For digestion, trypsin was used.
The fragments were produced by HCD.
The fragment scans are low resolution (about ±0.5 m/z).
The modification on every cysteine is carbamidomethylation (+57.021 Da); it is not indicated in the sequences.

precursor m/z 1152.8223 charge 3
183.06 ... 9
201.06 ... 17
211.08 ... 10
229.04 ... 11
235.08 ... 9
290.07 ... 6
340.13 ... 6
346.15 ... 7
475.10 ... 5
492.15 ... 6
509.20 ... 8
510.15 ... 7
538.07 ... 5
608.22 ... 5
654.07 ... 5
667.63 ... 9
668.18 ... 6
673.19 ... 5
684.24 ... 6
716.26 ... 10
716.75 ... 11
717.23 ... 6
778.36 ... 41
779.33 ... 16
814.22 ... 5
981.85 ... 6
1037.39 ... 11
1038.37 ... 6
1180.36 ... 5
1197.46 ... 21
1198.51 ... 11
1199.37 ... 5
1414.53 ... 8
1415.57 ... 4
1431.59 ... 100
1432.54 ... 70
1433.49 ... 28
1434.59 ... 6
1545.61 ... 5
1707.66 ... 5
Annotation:
mz,ion
346.15,y3
509.20,y4
608.22,y5
778.36,y7
1037.39,y10
1197.46,y11
667.63,y12(2+)
1431.59,y13
716.75,y13(2+)
1707.66,y15
229.04,b2
492.15,y4-17
1180.36,y11-17
1414.53,y13-17
211.08,b2-18
340.13,b3-18
201.06,a2
779.33,y7 M+1
1038.37,y10 M+1
1198.51,y11 M+1
1415.57,y13-17 M+1
1432.54,y13 M+1
Sequence: EVECTTYSEICTM[+15.9949]EYIPHCGSDGIVYGNR
Posterior probability: 90%
Other possibilities: none
Chemical formula: C144H218N38O53S4 | Calculated mass: 3455.4414 Da | Backbone bonds with an ion: 10 of 28 | Measured neutral mass: 3455.445 Da